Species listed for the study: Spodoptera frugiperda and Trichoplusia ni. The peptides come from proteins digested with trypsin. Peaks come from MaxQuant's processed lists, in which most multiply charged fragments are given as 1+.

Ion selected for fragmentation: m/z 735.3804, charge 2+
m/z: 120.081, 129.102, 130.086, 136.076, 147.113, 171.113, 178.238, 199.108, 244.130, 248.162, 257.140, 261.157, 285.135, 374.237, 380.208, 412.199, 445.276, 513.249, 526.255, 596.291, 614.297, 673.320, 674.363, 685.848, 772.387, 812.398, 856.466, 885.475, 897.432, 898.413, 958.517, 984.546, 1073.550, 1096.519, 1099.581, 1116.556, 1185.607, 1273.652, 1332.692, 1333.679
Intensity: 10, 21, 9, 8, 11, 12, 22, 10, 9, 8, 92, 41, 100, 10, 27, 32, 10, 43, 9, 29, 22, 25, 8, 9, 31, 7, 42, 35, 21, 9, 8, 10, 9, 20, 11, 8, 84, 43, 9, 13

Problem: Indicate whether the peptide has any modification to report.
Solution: No modification to report.

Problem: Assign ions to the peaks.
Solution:
120.081	Imm-F
129.102	y1-H2O
130.086	y1-NH3
147.113	y1
171.113	internal TP-CO
199.108	internal TP
244.130	y2-NH3
257.140	a2
261.157	y2
285.135	b2
374.237	y3
380.208	y6^2+
412.199	internal PWQ
445.276	y4
513.249	b4
596.291	b5-H2O
614.297	b5
856.466	y7
897.432	b7
1096.519	b9
1185.607	y10
1332.692	y11

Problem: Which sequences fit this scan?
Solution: {"HFLDTPWQAINK": 0.99}

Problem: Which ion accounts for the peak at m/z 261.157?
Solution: m/z 261.157: y2, the last 2 residues (NK), charge 1+.

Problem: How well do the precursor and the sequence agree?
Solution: Computed m/z 735.3804, giving 0.0 ppm error.

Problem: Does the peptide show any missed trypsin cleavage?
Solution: No, none.

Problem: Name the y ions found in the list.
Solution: y1, y2, y3, y4, y6, y7, y10 and y11.